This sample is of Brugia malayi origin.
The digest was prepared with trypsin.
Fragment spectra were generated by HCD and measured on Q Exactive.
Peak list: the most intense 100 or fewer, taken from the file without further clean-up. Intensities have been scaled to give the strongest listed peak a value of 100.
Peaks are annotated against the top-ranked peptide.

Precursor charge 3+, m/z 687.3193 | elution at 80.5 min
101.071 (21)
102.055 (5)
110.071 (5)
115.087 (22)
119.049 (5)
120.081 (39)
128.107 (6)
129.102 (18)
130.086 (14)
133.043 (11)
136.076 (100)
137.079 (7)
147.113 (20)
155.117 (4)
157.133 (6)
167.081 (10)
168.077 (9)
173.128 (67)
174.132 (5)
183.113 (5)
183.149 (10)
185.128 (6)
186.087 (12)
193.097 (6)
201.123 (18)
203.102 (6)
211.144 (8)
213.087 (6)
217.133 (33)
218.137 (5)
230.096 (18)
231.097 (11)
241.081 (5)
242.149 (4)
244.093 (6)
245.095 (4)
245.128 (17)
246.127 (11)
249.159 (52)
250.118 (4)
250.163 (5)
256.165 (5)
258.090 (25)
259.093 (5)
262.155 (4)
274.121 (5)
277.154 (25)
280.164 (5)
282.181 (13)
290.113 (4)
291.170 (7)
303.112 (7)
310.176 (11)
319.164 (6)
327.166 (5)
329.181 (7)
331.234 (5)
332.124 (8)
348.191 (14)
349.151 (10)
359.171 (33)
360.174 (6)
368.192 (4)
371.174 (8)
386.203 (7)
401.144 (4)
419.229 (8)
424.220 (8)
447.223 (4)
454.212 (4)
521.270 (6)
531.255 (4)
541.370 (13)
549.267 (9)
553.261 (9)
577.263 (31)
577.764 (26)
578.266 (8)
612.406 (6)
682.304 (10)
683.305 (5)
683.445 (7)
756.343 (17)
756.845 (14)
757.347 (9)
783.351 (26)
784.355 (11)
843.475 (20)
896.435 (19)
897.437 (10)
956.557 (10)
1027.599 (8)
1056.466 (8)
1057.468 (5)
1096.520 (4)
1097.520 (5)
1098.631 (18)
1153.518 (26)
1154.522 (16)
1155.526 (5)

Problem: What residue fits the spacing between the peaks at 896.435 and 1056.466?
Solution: The distance between the peaks is 160.031, which fits the residue mass of cysteine (C) with carbamidomethylation, 160.031.

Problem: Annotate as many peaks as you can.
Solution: 147.113 -> y1 +K, 310.176 -> y2 +Y, 424.220 -> y3 +N, 553.261 -> y4 +E, 682.304 -> y5 +E, 783.351 -> y6 +T, 896.435 -> y7 +L, 1056.466 -> y8 +C(cam), 1153.518 -> y9 +P, 577.263 -> y9 2+, 756.343 -> y12 2+ +PFN, 201.123 -> b2 +SL, 329.181 -> b3 +Q, 386.203 -> b4 +G, 549.267 -> b5 +Y, 129.102 -> y1-H2O, 130.086 -> y1-NH3, 183.113 -> b2-H2O, 368.192 -> b4-H2O, 531.255 -> b5-H2O, 173.128 -> a2, 521.270 -> a5, 349.151 -> internal-QGY, 359.171 -> internal-PFN, 371.174 -> internal-PC(cam)L, 101.071 -> immonium Q, 102.055 -> immonium E, 120.081 -> immonium F, 133.043 -> immonium C(cam), 136.076 -> immonium Y, 137.079 -> immonium Y M+1, 174.132 -> a2 M+1, 360.174 -> internal-PFN M+1, 577.764 -> y9 2+ M+1, 578.266 -> y9 2+ M+2, 683.305 -> y5 M+1, 756.845 -> y12 2+ M+1, 757.347 -> y12 2+ M+2, 784.355 -> y6 M+1, 897.437 -> y7 M+1, 1057.468 -> y8 M+1, 1154.522 -> y9 M+1, 1155.526 -> y9 M+2

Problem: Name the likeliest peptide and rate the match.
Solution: SLQGYPFNPC(cam)LTEENYK
Reliability: 0.99

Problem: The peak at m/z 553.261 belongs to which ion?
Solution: The peak at m/z 553.261 is y4: the last 4 residues (ENYK), charge 1+.

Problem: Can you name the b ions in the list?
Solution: b2, b3, b4 and b5.